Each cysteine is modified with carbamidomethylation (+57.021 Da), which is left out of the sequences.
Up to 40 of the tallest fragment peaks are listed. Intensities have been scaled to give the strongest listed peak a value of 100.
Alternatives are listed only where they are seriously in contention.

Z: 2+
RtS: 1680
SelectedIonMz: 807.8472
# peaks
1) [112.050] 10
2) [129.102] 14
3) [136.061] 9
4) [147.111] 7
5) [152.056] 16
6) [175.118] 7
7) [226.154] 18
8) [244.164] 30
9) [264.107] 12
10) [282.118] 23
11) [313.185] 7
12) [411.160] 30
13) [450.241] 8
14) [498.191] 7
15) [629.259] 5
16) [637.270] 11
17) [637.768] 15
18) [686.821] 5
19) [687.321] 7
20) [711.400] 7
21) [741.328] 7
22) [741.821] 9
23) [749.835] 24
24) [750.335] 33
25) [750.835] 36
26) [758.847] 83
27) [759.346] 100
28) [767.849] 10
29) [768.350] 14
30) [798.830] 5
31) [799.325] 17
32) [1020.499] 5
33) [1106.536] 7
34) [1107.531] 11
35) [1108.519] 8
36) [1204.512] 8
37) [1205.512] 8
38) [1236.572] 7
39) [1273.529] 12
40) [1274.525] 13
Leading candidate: SGHESGQNNRHS(+79.97)PK, probability 75%; or SGHES(+79.97)GQNNRHSPK, probability 15%
Protein: Neurabin-1 (Ppp1r9a, O35867)
Protein positions: 149-162
Taxon: Rattus norvegicus
Measured neutral mass: 1613.680 Da
Fragment matches, taking the likeliest candidate: y1-H2O (129.102), y1 (147.111), y2-H2O (226.154), y2 (244.164), b3-H2O (264.107), b3 (282.118), y3-H3PO4 (313.185), b4 (411.160), y4-H3PO4 (450.241), b5 (498.191), b12-H3PO4++ (637.270), b12-H3PO4++ M+1 (637.768), y12-H3PO4++ (686.821), y12-H3PO4++ M+1 (687.321), p-H3PO4++ (758.847), p-H3PO4++ M+1 (759.346), p-H2O++ (798.830), p-NH3++ (799.325), y10-H3PO4 (1106.536), b11 (1204.512), b11 M+1 (1205.512), b12-H3PO4 (1273.529), b12-H3PO4 M+1 (1274.525)

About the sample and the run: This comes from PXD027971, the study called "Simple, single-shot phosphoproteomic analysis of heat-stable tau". Species listed for the study: Macaca mulatta and Rattus norvegicus. The digestion used trypsin. The measurements were made on Q Exactive.